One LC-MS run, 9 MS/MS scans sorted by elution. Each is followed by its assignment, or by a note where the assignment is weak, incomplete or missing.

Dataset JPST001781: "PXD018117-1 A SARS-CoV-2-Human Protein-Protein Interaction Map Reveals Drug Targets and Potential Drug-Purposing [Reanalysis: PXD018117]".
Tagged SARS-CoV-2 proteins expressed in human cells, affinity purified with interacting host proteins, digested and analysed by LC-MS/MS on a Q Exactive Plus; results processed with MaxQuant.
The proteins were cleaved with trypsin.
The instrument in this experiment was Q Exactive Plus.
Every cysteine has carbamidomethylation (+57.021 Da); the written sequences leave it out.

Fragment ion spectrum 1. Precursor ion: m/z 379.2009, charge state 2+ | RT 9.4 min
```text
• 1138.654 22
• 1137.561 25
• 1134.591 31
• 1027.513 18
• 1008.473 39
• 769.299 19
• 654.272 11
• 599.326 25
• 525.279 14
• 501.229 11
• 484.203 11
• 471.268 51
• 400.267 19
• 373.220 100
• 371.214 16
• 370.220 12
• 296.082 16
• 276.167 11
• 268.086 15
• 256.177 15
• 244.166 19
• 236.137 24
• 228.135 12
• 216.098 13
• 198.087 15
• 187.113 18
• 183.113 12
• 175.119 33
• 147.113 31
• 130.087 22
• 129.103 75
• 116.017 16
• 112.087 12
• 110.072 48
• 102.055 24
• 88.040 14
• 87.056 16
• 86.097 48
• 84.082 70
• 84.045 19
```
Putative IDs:
* ASGAPAGAR (likely, 75%)
* anything else (long shot, 25%)
Peak labels:
| m/z | ion |
|---|---|
| 175.119 | y1 +R |
| 471.268 | y5 |
| 236.137 | y5^2 |
| 599.326 | y7 +GA |
| 216.098 | b3 +ASG |
| 525.279 | y6-NH3 |
| 198.087 | b3-H2O |
| 112.087 | imm R-NH3 |

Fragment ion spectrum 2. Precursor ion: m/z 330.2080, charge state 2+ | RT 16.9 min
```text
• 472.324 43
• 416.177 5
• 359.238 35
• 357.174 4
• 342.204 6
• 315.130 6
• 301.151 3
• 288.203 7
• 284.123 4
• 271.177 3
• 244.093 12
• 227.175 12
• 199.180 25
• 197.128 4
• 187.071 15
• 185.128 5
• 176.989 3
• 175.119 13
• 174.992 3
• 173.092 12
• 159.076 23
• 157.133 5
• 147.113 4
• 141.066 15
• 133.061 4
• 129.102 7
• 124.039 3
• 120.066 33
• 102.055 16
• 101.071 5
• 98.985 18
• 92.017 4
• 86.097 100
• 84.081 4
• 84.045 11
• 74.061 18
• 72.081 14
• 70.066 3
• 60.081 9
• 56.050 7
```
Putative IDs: no reliable match

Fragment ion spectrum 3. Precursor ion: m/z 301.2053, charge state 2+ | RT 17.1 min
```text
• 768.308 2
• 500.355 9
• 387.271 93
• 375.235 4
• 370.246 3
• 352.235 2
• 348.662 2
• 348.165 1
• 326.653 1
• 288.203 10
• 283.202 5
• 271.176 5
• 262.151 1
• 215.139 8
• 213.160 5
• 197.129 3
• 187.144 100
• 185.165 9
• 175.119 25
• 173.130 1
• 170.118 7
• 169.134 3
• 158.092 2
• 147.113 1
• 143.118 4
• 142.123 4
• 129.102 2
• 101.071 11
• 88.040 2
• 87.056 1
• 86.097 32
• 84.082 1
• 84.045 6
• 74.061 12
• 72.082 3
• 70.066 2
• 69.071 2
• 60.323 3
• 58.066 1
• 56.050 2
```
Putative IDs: none found

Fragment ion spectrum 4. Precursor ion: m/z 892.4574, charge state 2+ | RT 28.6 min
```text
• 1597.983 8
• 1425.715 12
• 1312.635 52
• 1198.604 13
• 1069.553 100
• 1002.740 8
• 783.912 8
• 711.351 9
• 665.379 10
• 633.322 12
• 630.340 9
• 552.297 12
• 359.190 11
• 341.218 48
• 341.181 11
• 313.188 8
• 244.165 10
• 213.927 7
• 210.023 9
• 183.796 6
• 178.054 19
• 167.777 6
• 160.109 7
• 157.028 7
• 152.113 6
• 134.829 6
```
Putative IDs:
* ASSLLNEPQVDTSTPPK (very likely, 90%)
Peak labels:
| m/z | ion |
|---|---|
| 244.165 | y2 +PK |
| 341.218 | y3 +P |
| 630.340 | y6 +TST |
| 1069.553 | y10 |
| 1198.604 | y11 +E |
| 1312.635 | y12 +N |
| 1425.715 | y13 +L |
| 359.190 | b4 |
| 341.181 | b4-H2O |

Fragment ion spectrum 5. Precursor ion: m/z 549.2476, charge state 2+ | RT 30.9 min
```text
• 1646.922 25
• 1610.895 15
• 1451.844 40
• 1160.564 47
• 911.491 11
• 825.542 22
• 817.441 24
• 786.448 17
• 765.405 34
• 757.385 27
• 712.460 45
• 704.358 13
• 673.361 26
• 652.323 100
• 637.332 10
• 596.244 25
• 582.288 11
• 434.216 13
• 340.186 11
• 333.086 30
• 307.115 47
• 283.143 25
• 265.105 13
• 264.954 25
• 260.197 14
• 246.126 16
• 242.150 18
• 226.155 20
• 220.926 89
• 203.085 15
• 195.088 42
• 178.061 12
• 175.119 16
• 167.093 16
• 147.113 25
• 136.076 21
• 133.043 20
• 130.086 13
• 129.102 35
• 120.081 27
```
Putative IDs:
* GDCLAFQMR (near certain, 98%)
Peak labels:
| m/z | ion |
|---|---|
| 175.119 | y1 +R |
| 434.216 | y3 +QM |
| 652.323 | y5 +AF |
| 765.405 | y6 +L |
| 333.086 | b3 +GDC |
| 120.081 | imm F |
| 133.043 | imm C(cam) |

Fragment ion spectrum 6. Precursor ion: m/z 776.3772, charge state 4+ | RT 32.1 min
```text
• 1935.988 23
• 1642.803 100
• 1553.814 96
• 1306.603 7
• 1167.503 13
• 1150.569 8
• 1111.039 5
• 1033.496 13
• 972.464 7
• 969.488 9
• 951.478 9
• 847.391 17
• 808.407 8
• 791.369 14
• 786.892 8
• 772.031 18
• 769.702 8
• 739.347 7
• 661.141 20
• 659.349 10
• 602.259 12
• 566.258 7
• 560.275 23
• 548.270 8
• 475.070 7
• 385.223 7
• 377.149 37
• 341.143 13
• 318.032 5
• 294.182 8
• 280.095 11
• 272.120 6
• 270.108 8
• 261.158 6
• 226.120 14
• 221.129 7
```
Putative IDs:
* TPAQLAGHMQTHLGGAAPPVPGDAPQPQPTC (toss-up, 60%)
* anything else (toss-up, 40%)
Peak labels:
| m/z | ion |
|---|---|
| 280.095 | y2 +TC |
| 377.149 | y3 +P |
| 602.259 | y5 +PQ |
| 1167.503 | y11 |
| 1642.803 | b17 |
| 548.270 | b17^3 |
| 1935.988 | b20 +PPV |
| 270.108 | PGD internal |
| 294.182 | PPV internal |
| 341.143 | PGDA internal |
| 566.258 | PGDAPQ internal |

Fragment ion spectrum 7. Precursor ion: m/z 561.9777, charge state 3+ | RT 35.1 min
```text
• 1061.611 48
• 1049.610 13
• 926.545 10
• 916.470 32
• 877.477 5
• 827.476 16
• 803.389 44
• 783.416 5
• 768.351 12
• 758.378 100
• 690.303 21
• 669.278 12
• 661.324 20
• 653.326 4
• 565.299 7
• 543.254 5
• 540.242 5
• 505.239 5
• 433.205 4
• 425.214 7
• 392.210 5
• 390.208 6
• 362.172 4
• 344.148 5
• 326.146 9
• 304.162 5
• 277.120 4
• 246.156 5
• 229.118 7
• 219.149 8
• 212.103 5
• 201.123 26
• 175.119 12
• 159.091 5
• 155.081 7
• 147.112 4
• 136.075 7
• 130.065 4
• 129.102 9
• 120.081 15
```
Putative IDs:
* KLQTWIGVPGVDQSR (very likely, 90%)
Peak labels:
| m/z | ion |
|---|---|
| 175.119 | y1 +R |
| 390.208 | y3 +QS |
| 505.239 | y4 +D |
| 661.324 | y6 +GV |
| 758.378 | y7 +P |
| 827.476 | b7 |
| 926.545 | b8 +V |
| 159.091 | imm W |
Probably co-isolated: DLDPNNVIIEQEER/3 at m/z 561.94, with b2 229.118, y2 304.162, y3 433.205, b6 669.278, y5 690.303, b7 768.351, y6 803.389, y7 916.470

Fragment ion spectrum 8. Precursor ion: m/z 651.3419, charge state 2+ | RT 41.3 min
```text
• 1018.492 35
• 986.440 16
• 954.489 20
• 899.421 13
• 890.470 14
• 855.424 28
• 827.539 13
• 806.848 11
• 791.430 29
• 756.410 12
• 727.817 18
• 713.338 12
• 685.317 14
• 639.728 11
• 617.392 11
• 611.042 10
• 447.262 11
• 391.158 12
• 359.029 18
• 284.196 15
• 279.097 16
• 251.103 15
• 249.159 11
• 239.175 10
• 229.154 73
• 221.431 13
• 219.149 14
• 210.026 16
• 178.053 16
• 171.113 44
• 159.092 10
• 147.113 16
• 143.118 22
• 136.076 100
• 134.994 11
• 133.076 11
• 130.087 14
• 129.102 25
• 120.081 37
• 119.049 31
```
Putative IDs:
* VALYGIDYLM[Oxidation]K (toss-up, 60%)
* anything else (toss-up, 40%)
Peak labels:
| m/z | ion |
|---|---|
| 147.113 | y1 +K |
| 685.317 | y5 |
| 855.424 | y7 +GI |
| 1018.492 | y8 +Y |
| 171.113 | b2 +VA |
| 284.196 | b3 +L |
| 447.262 | b4 +Y |
| 129.102 | y1-H2O |
| 130.087 | y1-NH3 |
| 791.430 | y7-CH4SO |
| 954.489 | y8-CH4SO |
| 143.118 | a2 |
| 136.076 | imm Y |

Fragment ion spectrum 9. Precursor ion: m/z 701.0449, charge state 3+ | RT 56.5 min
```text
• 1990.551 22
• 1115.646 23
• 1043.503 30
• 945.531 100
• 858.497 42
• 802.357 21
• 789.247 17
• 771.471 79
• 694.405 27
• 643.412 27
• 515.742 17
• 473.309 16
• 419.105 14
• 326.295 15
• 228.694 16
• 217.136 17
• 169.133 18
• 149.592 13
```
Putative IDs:
* LMEEEGILAGISSGAAVAAALK (very likely, 90%)
Peak labels:
| m/z | ion |
|---|---|
| 473.309 | y5 |
| 643.412 | y7 +AV |
| 771.471 | y9 +GA |
| 858.497 | y10 +S |
| 945.531 | y11 +S |
| 1115.646 | y13 +GI |
| 802.357 | b7 |
| 1043.503 | b10 +LAG |
| 217.136 | a2 |